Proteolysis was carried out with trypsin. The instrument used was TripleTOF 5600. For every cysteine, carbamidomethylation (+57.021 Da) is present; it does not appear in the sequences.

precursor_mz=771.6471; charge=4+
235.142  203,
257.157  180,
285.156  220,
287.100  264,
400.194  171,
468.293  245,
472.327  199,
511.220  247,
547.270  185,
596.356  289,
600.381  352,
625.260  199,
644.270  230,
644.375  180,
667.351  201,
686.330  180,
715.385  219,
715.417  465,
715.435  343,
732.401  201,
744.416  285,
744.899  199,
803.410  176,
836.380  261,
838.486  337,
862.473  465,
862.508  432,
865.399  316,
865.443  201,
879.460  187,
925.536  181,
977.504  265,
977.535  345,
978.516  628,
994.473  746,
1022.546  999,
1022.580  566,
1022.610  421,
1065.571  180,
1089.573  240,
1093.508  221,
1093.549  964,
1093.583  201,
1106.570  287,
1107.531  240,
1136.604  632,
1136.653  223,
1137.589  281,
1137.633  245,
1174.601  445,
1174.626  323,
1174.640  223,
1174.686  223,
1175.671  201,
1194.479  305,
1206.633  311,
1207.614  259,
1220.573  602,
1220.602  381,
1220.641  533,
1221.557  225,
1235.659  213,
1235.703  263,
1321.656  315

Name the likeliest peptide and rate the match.
1. KGHFYVFDVLDQDGNIVNPSEIQAHLK [99%]

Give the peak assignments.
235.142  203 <unknown>,
257.157  180 <unknown>,
285.156  220 <internal GNI>,
287.100  264 <internal DGN>,
400.194  171 <unknown>,
468.293  245 <y4+>,
472.327  199 <unknown>,
511.220  247 <unknown>,
547.270  185 <b9++>,
596.356  289 <y5+>,
600.381  352 <unknown>,
625.260  199 <unknown>,
644.270  230 <unknown>,
644.375  180 <unknown>,
667.351  201 <unknown>,
686.330  180 <unknown>,
715.385  219 <unknown>,
715.417  465 <unknown>,
715.435  343 <unknown>,
732.401  201 <b6+>,
744.416  285 <unknown>,
744.899  199 <unknown>,
803.410  176 <unknown>,
836.380  261 <unknown>,
838.486  337 <y7+>,
862.473  465 <unknown>,
862.508  432 <unknown>,
865.399  316 <unknown>,
865.443  201 <unknown>,
879.460  187 <b7+>,
925.536  181 <y8+>,
977.504  265 <unknown>,
977.535  345 <unknown>,
978.516  628 <unknown>,
994.473  746 <b8+>,
1022.546  999 <unknown>,
1022.580  566 <y9+>,
1022.610  421 <unknown>,
1065.571  180 <unknown>,
1089.573  240 <unknown>,
1093.508  221 <unknown>,
1093.549  964 <b9+>,
1093.583  201 <unknown>,
1106.570  287 <unknown>,
1107.531  240 <unknown>,
1136.604  632 <y10+>,
1136.653  223 <unknown>,
1137.589  281 <y10+ 13C>,
1137.633  245 <unknown>,
1174.601  445 <unknown>,
1174.626  323 <unknown>,
1174.640  223 <unknown>,
1174.686  223 <unknown>,
1175.671  201 <unknown>,
1194.479  305 <unknown>,
1206.633  311 <b10+>,
1207.614  259 <unknown>,
1220.573  602 <unknown>,
1220.602  381 <unknown>,
1220.641  533 <unknown>,
1221.557  225 <unknown>,
1235.659  213 <y11+>,
1235.703  263 <unknown>,
1321.656  315 <b11+>

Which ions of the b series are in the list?
b6, b7, b8, b9, b10 and b11.